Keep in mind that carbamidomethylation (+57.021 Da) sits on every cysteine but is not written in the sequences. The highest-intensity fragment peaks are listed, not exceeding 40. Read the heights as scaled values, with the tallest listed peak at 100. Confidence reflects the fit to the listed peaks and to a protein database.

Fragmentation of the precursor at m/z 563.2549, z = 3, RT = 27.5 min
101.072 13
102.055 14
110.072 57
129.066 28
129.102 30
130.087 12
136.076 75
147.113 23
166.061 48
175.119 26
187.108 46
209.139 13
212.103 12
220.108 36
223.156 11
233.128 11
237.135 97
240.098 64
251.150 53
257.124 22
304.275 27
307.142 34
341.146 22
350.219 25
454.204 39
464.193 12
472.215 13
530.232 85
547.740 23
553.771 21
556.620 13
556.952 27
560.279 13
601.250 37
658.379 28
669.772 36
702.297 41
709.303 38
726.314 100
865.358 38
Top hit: VHIDETQYTHCER
Confidence: 99%
Also possible: none
Chemical formula: C70H106N22O25S
Mass error: +0.5 ppm
Share of listed intensity explained: 56%
From protein: Zinc finger protein 285 (ZNF285, Q96NJ3)
Position in protein: 561-573
Taxon: Homo sapiens
Order taken from the database: T6-Q7, C11-E12
Assignments:
726.314 y11++
237.135 b2
530.232 y12+++
136.076 Y immonium
110.072 H immonium
251.150 int. HI
702.297 y5
865.358 y6
601.250 y4
669.772 y10++
175.119 y1
350.219 b3
547.740 y8++
102.055 E immonium
101.072 Q immonium
209.139 a2
464.193 y3
233.128 b4++
223.156 int. HI-CO

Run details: organism=Homo sapiens. The sample: strain: U2OS; material: cells; method: Q Exactive HF; fraction: F1. For digestion, trypsin was used. The method of fragmentation was HCD.